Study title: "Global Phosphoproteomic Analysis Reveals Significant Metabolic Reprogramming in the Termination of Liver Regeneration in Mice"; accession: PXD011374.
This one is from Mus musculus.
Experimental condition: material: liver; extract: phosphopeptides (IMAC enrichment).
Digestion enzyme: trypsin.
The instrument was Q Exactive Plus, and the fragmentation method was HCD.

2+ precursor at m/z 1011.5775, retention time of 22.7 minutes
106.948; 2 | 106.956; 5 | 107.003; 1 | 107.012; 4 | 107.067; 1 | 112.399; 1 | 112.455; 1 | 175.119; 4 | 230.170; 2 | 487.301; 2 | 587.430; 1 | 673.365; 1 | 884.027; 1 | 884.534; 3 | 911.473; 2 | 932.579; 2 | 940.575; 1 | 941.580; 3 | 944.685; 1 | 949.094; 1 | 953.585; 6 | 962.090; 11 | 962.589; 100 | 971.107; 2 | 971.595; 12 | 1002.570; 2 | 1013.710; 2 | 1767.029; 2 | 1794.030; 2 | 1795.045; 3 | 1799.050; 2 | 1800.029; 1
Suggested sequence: (tmt)-K(tmt)K(tmt)S(ph)HTGEAAAVR
ID confidence: very high, 99%
Formula: C76[13C]12H152N22[15N]3O26P | Precursor mass error: +0.6 ppm | Share of listed intensity explained: 62% | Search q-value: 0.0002 | Protein: Bcl-2-like protein 13 (Bcl2l13, P59017) | Protein positions: 385-396 | Protein's organism: Mus musculus | Precursor neutral mass: 2021.140 Da | Order not shown by the fragments: H4-T5, G6-E7, A8-V11
Fragment ions:
106.948; 2 [none] | 106.956; 5 [none] | 107.003; 1 [none] | 107.012; 4 [none] | 107.067; 1 [none] | 112.399; 1 [none] | 112.455; 1 [none] | 175.119; 4 [y1] | 230.170; 2 [cleaved tag] | 487.301; 2 [y5] | 587.430; 1 [b1] | 673.365; 1 [y7] | 884.027; 1 [none] | 884.534; 3 [none] | 911.473; 2 [y9] | 932.579; 2 [none] | 940.575; 1 [none] | 941.580; 3 [none] | 944.685; 1 [b2] | 949.094; 1 [none] | 953.585; 6 [none] | 962.090; 11 [none] | 962.589; 100 [p-H3PO4 2+] | 971.107; 2 [none] | 971.595; 12 [none] | 1002.570; 2 [p-H2O 2+] | 1013.710; 2 [b3-H3PO4] | 1767.029; 2 [none] | 1794.030; 2 [none] | 1795.045; 3 [none] | 1799.050; 2 [none] | 1800.029; 1 [none]